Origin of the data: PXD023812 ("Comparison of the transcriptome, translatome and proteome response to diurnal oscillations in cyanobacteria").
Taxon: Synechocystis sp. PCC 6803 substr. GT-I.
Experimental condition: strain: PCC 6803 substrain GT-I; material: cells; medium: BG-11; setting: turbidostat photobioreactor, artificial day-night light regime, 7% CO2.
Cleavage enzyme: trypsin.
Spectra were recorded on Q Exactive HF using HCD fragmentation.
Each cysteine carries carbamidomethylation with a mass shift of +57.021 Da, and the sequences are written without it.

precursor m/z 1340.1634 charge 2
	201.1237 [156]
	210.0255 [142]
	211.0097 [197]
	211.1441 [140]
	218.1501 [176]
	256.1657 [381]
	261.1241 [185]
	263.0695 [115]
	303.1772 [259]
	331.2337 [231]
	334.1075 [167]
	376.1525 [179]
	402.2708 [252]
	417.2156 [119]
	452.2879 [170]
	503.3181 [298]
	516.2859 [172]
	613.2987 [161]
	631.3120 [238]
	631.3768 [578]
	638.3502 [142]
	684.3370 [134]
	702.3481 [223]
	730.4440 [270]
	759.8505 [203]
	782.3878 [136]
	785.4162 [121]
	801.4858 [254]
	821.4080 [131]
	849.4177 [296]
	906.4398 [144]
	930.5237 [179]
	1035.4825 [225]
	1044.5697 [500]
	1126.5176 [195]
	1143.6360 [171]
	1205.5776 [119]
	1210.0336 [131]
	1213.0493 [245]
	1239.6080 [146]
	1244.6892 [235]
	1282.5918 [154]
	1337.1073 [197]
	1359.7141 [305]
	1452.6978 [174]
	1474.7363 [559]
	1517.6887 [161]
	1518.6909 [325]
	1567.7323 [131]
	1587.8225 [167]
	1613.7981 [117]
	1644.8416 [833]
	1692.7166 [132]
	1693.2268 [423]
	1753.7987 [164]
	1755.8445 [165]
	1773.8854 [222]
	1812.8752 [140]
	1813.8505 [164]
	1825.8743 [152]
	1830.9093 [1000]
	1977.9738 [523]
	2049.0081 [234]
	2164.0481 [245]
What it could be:
1. VGVIM[+15.9949]DAFGEGLDDTVNEAVQTAIAK (firm, 99%)
PTMs: oxidation on M5
Chemical formula: C115H187N29O42S
Mass error: +0.5 ppm
Intensity explained: 72%
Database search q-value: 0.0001
Protein's organism: Synechocystis sp.
Neutral mass: 2678.312 Da
Interpreted peaks:
	201.1237 [156] (y2-NH3)
	210.0255 [142] (unknown)
	211.0097 [197] (unknown)
	211.1441 [140] (unknown)
	218.1501 [176] (y2)
	256.1657 [381] (b3)
	261.1241 [185] (IM[+15.9949] internal)
	263.0695 [115] (M[+15.9949]D internal)
	303.1772 [259] (unknown)
	331.2337 [231] (y3)
	334.1075 [167] (M[+15.9949]DA internal)
	376.1525 [179] (IM[+15.9949]D internal)
	402.2708 [252] (y4)
	417.2156 [119] (GVIM[+15.9949] internal)
	452.2879 [170] (b5-CH4SO)
	503.3181 [298] (y5)
	516.2859 [172] (b5)
	613.2987 [161] (b6-H2O)
	631.3120 [238] (b6)
	631.3768 [578] (y6)
	638.3502 [142] (b7-CH4SO)
	684.3370 [134] (b7-H2O)
	702.3481 [223] (b7)
	730.4440 [270] (y7)
	759.8505 [203] (unknown)
	782.3878 [136] (unknown)
	785.4162 [121] (y15-H2O++)
	801.4858 [254] (y8)
	821.4080 [131] (unknown)
	849.4177 [296] (b8)
	906.4398 [144] (b9)
	930.5237 [179] (y9)
	1035.4825 [225] (b10)
	1044.5697 [500] (y10)
	1126.5176 [195] (unknown)
	1143.6360 [171] (y11)
	1205.5776 [119] (b12)
	1210.0336 [131] (unknown)
	1213.0493 [245] (unknown)
	1239.6080 [146] (unknown)
	1244.6892 [235] (y12)
	1282.5918 [154] (unknown)
	1337.1073 [197] (unknown)
	1359.7141 [305] (y13)
	1452.6978 [174] (unknown)
	1474.7363 [559] (y14)
	1517.6887 [161] (unknown)
	1518.6909 [325] (b15-H2O)
	1567.7323 [131] (unknown)
	1587.8225 [167] (y15)
	1613.7981 [117] (unknown)
	1644.8416 [833] (y16)
	1692.7166 [132] (unknown)
	1693.2268 [423] (unknown)
	1753.7987 [164] (unknown)
	1755.8445 [165] (unknown)
	1773.8854 [222] (y17)
	1812.8752 [140] (unknown)
	1813.8505 [164] (unknown)
	1825.8743 [152] (unknown)
	1830.9093 [1000] (y18)
	1977.9738 [523] (y19)
	2049.0081 [234] (y20)
	2164.0481 [245] (y21)